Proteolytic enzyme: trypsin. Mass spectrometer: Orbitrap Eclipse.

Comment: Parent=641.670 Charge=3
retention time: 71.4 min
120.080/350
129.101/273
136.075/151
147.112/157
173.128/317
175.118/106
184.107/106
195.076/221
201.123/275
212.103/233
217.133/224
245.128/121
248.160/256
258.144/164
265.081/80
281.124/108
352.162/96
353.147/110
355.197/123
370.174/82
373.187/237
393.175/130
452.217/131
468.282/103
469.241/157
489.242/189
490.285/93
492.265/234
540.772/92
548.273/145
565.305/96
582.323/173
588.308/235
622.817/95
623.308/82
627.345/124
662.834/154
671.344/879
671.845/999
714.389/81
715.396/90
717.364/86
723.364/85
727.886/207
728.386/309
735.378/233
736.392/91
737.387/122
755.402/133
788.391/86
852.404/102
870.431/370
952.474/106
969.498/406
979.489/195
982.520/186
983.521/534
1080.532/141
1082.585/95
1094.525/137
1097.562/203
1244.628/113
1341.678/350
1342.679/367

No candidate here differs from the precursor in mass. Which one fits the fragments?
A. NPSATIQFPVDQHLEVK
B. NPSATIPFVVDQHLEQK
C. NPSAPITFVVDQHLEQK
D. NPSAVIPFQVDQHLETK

(D)

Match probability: 99%
Matched peaks:
F immonium: 120.080
y1-H2O: 129.101
y1: 147.112
a2: 184.107
b2-NH3: 195.076
b2: 212.103
int PF-CO: 217.133
int PF: 245.128
y2: 248.160
int SAV: 258.144
b3-H2O: 281.124
b4-H2O: 352.162
b4-NH3: 353.147
int PSAV: 355.197
b4: 370.174
int PFQ: 373.187
b5-NH3: 452.217
int PSAVI: 468.282
b5: 469.241
y4: 490.285
y9-NH3++: 540.772
b6-NH3: 565.305
b6: 582.323
y10++: 622.817
y5: 627.345
y11-NH3++: 662.834
y11++: 671.344
y11++ isotope: 671.845
b13++: 717.364
y12++: 727.886
y12++ isotope: 728.386
y6-H2O: 737.387
y6: 755.402
y7: 870.431
y8-NH3: 952.474
y8: 969.498
y9-NH3: 1080.532
y9: 1097.562
y10: 1244.628
y11: 1341.678
y11 isotope: 1342.679